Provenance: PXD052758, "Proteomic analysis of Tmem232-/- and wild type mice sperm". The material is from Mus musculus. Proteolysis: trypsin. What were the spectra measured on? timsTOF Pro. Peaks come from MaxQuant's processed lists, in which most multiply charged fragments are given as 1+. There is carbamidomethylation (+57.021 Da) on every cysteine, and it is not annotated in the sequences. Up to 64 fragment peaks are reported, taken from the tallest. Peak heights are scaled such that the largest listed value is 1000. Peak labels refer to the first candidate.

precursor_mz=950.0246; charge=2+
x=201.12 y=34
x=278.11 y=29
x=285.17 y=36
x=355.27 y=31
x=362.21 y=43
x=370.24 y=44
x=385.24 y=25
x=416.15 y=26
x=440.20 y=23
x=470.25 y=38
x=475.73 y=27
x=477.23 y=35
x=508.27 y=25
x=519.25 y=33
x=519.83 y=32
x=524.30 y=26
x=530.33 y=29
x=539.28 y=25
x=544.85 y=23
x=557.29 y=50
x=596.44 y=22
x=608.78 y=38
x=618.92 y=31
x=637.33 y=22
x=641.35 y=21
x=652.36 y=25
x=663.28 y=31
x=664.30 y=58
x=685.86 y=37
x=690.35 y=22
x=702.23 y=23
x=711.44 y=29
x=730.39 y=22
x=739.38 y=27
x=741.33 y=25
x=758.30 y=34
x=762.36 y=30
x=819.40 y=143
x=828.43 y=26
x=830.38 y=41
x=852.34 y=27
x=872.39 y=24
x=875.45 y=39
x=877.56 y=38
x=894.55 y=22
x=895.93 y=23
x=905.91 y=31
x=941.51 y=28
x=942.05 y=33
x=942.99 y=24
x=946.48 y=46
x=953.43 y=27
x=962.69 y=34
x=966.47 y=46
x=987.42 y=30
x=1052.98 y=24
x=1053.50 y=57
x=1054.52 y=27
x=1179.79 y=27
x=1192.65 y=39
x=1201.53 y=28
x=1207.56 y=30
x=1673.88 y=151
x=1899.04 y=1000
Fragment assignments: y3+ +TNK = 362.21; y4+ +D = 477.23; y7+ +VDA = 762.36; y8+ +L = 875.45; y9+ +A = 946.48; b3+ +LLK = 355.27; b7+ = 711.44; y16-NH3++ = 828.43; parent-NH3++ = 941.51; parent+ = 1899.04
Best hit: LLKGLADELALVDADTNK - likely, 80%